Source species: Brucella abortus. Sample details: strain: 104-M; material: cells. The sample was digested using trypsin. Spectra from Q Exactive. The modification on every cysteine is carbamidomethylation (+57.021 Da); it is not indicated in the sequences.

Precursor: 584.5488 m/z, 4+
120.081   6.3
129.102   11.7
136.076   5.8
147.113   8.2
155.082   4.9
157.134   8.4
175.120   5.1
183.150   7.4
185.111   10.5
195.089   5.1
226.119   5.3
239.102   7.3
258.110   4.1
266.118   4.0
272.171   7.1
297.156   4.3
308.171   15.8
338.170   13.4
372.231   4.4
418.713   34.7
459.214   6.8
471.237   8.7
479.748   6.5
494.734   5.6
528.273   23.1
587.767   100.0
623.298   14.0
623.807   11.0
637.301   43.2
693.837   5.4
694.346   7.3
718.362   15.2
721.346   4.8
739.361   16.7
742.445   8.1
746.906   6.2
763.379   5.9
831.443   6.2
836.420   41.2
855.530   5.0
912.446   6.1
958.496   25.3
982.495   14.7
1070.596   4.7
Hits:
  IGTHGDAGAHAADVILPGAAYTEK (highly likely)
PTMs: none
Chemical formula: C102H159N29O34
Theoretical neutral mass: 2334.1604 Da
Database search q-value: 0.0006
From protein: NADH-quinone oxidoreductase (nuoG, Q57DU5)
Measured neutral mass: 2334.166 Da
Termini: one end was not made by the enzyme
Fragment assignments: y1+ at 147.113 | y7+ at 739.361 | y8+ at 836.420 | y8++ at 418.713 | b10++ at 459.214 | b11++ at 494.734 | b13++ at 587.767 | b14++ at 637.301 | b15++ at 693.837 | y1-H2O+ at 129.102 | y7-H2O+ at 721.346 | int(PG) at 155.082 | int(HG) at 195.089 | int(PGA) at 226.119 | int(AAD) at 258.110 | int(PGAA) at 297.156 | immonium Y at 136.076